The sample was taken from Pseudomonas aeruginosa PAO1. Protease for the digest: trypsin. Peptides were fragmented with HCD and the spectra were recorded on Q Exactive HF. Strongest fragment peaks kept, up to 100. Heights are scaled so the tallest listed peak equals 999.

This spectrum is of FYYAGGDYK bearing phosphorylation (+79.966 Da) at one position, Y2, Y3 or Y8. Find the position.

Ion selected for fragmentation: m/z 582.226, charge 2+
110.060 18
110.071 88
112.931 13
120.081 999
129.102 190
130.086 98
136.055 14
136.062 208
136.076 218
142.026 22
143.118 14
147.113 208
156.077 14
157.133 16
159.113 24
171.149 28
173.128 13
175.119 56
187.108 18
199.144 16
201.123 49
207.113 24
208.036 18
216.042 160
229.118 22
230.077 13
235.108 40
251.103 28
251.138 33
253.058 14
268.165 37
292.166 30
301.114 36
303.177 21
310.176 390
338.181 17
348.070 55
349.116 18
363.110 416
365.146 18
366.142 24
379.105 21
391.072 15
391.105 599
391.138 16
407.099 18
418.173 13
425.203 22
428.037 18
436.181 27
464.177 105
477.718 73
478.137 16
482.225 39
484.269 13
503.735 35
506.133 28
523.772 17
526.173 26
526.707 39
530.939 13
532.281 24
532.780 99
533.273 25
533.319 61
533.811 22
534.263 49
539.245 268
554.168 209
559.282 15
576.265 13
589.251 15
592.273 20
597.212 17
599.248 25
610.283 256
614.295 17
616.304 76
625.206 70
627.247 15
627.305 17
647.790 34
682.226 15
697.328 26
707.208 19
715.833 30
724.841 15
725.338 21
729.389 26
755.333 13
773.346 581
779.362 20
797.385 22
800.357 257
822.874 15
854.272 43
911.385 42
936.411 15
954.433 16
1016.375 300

The modification is placed on Y2, which gives FY[Phospho]YAGGDYK. b2 at 391.105 and y7 at 773.346 will fit Y2 but will not fit Y3. Checked against y2 at 310.176, b2 at 391.105 and y7 at 773.346: Y2 fits, no fit for Y8.

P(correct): 0.99
Ion assignments: imm F 120.081; y1-H2O 129.102; y1-NH3 130.086; imm Y 136.076; y1 147.113; internal YA-CO 207.113; imm Y(ph) 216.042; internal GGD 230.077; internal YA 235.108; y2-H2O 292.166; internal AGGD 301.114; y2 310.176; a2 363.110; internal Y[Phospho]Y-CO 379.105; b2 391.105; internal Y[Phospho]Y 407.099; y3 425.203; internal Y[Phospho]YA 478.137; y4 482.225; a3 526.173; y5 539.245; b3 554.168; y6-H2O 592.273; a4 597.212; y6 610.283; b4 625.206; b5 682.226; y7-H2O 755.333; y7 773.346; b7 854.272; y8 1016.375